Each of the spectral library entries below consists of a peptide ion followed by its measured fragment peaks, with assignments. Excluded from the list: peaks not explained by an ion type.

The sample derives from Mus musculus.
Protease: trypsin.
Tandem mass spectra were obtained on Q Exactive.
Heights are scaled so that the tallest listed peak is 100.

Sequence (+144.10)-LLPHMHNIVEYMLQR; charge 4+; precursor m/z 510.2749
104.053 13 imm. M
110.071 35 imm. H
136.076 50 imm. Y
145.108 19 cleaved tag
175.119 41 y1
258.195 11 b1
286.151 13 y2-NH3
303.177 26 y2
329.848 12 b7+++
371.278 26 b2
416.262 50 y3
437.248 23 b6++
464.263 11 internal HNIV
494.269 100 b7++
547.301 33 y4
550.812 33 b8++
605.390 13 b4
710.365 29 y5
736.431 17 b5
821.397 10 y6-H2O
839.410 28 y6
Certainty: confident, 99%

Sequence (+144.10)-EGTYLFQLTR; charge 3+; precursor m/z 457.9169
102.055 11 imm. E
120.081 100 imm. F
136.076 53 imm. Y
145.108 59 cleaved tag
158.092 17 y1-NH3
175.119 59 y1
246.157 8 a1
274.151 7 b1
276.166 12 y2
389.248 13 y3
414.209 27 b3-H2O
432.221 19 b3
500.282 7 y4-NH3
517.308 25 y4
567.290 20 a4
577.274 16 b4-H2O
595.284 27 b4
708.367 11 b5
Certainty: confident, 99%

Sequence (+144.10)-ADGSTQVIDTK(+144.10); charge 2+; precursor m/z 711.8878
145.109 17 cleaved tag
188.151 9 a1
216.146 9 b1
228.134 1 internal QV
230.113 5 internal TQ
291.215 29 y1
329.181 2 internal TQV
331.173 20 b2
374.252 5 y2-H2O
388.195 8 b3
392.262 100 y2
447.232 7 a4
457.216 11 b4-H2O
475.227 14 b4
489.280 3 y3-H2O
507.289 20 y3
548.280 2 a5
558.264 12 b5-H2O
576.274 8 b5
602.365 2 y4-H2O
620.374 17 y4
676.340 6 a6
686.323 13 b6-H2O
702.882 2 precursor-H2O++
704.334 28 b6
719.442 9 y5
775.408 3 a7
785.392 2 b7-H2O
803.402 14 b7
830.477 4 y6-NH3
847.501 3 y6
916.485 3 b8
948.551 4 y7
1031.513 6 b9
1035.580 1 y8
1092.602 5 y9
1207.628 3 y10
Certainty: confident, 99%

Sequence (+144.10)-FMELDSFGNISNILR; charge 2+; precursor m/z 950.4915
120.081 13 imm. F
145.108 73 cleaved tag
158.092 10 y1-NH3
175.119 74 y1
200.139 6 internal NI-CO
202.082 10 internal SN
207.113 5 internal SF-CO
228.134 7 internal NI
235.108 5 internal SF
261.090 5 internal ME
264.182 32 a1
271.176 11 y2-NH3
285.155 5 internal GNI
288.202 11 y2
292.177 79 b1
297.155 5 internal NIS-H2O
315.166 14 internal NIS
319.140 5 internal FGN
374.173 5 internal MEL
395.223 12 a2
401.286 6 y3
406.171 10 internal SFGN
423.217 30 b2
432.222 4 internal FGNI
498.303 10 y4-NH3
515.329 10 y4
524.266 25 a3
552.261 93 b3
602.363 15 y5
665.344 19 b4
715.447 11 y6
780.372 36 b5
812.461 8 y7-NH3
829.488 7 y7
849.392 7 b6-H2O
867.405 10 b6
886.511 35 y8
996.455 7 b7-H2O
1033.577 21 y9
1102.595 7 y10-H2O
1120.610 100 y10
1185.535 6 b9
1218.607 7 y11-NH3
1235.638 38 y11
1348.718 27 y12
1477.769 18 y13
1608.803 17 y14
Certainty: confident, 99%

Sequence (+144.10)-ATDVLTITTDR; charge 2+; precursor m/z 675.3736
145.108 64 cleaved tag
175.119 66 y1
188.150 17 a1
216.146 18 b1
273.119 9 y2-NH3
317.194 7 b2
432.221 100 b3
475.214 9 y4-NH3
492.241 10 y4
531.289 40 b4
605.326 11 y5
644.374 15 b5
666.365 8 precursor-H2O++
706.373 30 y6
727.411 19 b6-H2O
745.424 7 b6
819.457 39 y7
918.526 44 y8
1033.552 17 y9
1134.599 36 y10
Certainty: confident, 99%